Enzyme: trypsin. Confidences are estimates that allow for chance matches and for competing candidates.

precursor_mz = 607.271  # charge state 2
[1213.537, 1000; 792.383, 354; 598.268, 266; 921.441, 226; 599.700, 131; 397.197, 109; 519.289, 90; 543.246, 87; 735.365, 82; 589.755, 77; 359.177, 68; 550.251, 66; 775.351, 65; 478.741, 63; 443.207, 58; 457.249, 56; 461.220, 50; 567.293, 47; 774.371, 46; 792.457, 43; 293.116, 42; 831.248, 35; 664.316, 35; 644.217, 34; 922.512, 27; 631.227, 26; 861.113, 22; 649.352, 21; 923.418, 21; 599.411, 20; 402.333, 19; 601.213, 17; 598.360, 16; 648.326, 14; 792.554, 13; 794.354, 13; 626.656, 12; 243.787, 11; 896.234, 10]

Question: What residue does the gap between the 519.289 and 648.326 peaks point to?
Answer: The spacing comes out at 129.037. That corresponds to glutamate (E), residue mass 129.043.

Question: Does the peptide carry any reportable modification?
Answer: None.

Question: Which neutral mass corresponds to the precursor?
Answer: Multiplying (m/z − 1.00728) by 2 gives a neutral mass of 1212.527 Da.

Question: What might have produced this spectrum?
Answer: EYEGSEDTRK
Confidence: confident
Runners-up: none

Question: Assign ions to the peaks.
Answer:
ion	m/z
precursor	1213.537
y7	792.383
precursor-H2O++	598.268
y8	921.441
y4	519.289
y6	735.365
y6-H2O++	359.177
y7-NH3	775.351
y8++	461.220
y7-H2O	774.371
b2	293.116
y5	648.326

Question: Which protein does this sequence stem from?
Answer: Angiomotin (AMOT, Q4VCS5), residues 526 to 535.

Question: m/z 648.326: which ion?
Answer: m/z 648.326 is y5: the last 5 residues (EDTRK), charge 1+.